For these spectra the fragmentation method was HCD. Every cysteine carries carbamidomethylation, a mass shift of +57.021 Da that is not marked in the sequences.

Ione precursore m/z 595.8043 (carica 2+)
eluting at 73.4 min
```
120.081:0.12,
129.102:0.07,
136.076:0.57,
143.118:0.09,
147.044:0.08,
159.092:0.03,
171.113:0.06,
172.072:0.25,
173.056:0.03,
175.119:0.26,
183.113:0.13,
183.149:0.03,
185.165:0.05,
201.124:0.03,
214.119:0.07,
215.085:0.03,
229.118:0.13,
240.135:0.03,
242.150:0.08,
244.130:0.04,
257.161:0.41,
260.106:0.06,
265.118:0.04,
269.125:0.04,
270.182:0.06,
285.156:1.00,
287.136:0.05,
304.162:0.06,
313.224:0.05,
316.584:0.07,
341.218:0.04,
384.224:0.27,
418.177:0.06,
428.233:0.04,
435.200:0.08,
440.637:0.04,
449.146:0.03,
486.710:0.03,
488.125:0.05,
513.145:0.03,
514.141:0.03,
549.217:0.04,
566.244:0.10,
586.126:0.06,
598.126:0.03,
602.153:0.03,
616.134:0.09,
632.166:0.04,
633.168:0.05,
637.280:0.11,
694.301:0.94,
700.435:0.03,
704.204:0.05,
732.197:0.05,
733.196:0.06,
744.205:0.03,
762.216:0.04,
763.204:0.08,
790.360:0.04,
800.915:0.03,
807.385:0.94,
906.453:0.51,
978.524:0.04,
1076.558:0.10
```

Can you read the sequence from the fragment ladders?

For the precursor at m/z 595.8043 in charge state 2+, the neutral mass is 1189.594 Da.

y-ion ladder, read starting at the C-terminus, from H2O plus a proton (19.018):
y1 175.119: +156.101 = R
y2 304.162: +129.043 = E
y3 435.200: +131.038 = M
y4 566.244: +131.044 = M
y5 637.280: +71.036 = A
y6 694.301: +57.021 = G
y7 807.385: +113.084 = L/I
y8 906.453: +99.068 = V
y10 1076.558: +170.105 = perhaps A + V, or G + L/I (order unknown)
End of the y ladder to MH+: 114.04 = tentatively N, or G + G

b series, read from the N-terminus, beginning at a proton (1.007):
b2 172.072: +171.065 = perhaps G + N (order unknown)
b3 285.156: +113.084 = L/I
b4 384.224: +99.068 = V

The complement of y 1076.558 lies 57.02 from b 172.072: G

So far the sequence reads <114.04>GLVLGAMMER, with masses in place of the unread parts. Any L could be I.

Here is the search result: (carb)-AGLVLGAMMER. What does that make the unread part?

114.04 Da is (carb)-A, whose residues add up to 114.043.
Its calculated mass is 1189.595 Da, and the precursor gives 1189.594.

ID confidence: 0.99
Peak annotations: b3 = 285.156, y6 = 694.301, y7 = 807.385, y8 = 906.453, a3 = 257.161, b4 = 384.224, y1 = 175.119, b2 = 172.072, y5 = 637.280, y4 = 566.244, y10 = 1076.558, internal GL-CO = 143.118, internal LGA = 242.150, y3 = 435.200, y3-NH3 = 418.177, internal GL = 171.113, internal GAM = 260.106, internal GLV = 270.182, y2 = 304.162, y2-NH3 = 287.136, internal VLGA = 341.218, y7-NH3 = 790.360, y4-NH3 = 549.217